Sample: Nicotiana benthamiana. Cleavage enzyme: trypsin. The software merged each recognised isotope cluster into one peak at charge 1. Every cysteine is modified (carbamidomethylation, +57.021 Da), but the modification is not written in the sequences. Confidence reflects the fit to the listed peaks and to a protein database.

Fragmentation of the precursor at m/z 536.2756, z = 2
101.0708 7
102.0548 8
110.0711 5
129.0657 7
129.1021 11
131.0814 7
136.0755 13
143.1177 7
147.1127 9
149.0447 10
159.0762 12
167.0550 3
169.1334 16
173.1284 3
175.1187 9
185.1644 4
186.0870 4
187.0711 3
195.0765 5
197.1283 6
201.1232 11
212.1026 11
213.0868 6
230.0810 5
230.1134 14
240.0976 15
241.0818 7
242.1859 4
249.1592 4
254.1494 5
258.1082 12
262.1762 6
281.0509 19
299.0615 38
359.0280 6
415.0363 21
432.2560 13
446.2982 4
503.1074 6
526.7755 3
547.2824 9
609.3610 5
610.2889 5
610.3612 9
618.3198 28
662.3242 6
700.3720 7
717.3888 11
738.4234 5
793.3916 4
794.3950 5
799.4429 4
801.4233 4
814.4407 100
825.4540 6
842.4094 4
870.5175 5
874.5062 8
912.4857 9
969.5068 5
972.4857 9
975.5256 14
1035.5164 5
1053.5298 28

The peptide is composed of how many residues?
Residue count: 10.

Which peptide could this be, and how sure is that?
QEPVADSGIR (near certain)

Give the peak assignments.
a1 101.0708
imm E 102.0548
y1 175.1187
a2 230.1134
b2-H2O 240.0976
b2-NH3 241.0818
b2 258.1082
y4 432.2560
y5 547.2824
y6 618.3198
y7 717.3888
y8 814.4407

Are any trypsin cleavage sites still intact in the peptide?
Zero.